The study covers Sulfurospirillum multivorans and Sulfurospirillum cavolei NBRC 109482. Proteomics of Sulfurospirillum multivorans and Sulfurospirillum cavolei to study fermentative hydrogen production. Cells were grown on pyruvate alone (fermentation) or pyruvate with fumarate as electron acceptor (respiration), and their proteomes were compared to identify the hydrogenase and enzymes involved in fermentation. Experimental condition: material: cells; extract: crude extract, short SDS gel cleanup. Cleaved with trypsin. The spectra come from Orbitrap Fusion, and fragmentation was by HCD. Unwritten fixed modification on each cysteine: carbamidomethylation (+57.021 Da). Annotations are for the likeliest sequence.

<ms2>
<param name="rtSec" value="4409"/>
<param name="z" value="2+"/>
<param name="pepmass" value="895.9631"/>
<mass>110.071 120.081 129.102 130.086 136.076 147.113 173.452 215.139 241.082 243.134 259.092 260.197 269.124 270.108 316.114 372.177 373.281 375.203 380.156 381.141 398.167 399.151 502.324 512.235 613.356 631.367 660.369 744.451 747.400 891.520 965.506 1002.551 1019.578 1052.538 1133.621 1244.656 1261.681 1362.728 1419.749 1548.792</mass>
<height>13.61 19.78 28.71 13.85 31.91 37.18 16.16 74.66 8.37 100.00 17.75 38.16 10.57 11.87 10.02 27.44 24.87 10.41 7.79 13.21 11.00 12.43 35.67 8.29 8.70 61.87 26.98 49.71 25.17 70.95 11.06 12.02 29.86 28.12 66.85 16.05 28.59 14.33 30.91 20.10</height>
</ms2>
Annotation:
147.113  y1
260.197  y2
373.281  y3
502.324  y4
631.367  y5
744.451  y6
891.520  y7
1019.578  y8
1133.621  y9
1261.681  y10
1362.728  y11
1419.749  y12
1548.792  y13
243.134  b2
372.177  b3
129.102  y1-H2O
130.086  y1-NH3
613.356  y5-H2O
1002.551  y8-NH3
1244.656  y10-NH3
512.235  b5-H2O
215.139  a2
241.082  int. EE-H2O
259.092  int. EE
316.114  int. EEG
120.081  imm F
Peptide: IEEGTQNQFIEELLK [0.99]
Mods: none
Monoisotopic mass: 1789.9098 Da
Precursor error: +1.0 ppm
Share of listed intensity explained: 79%
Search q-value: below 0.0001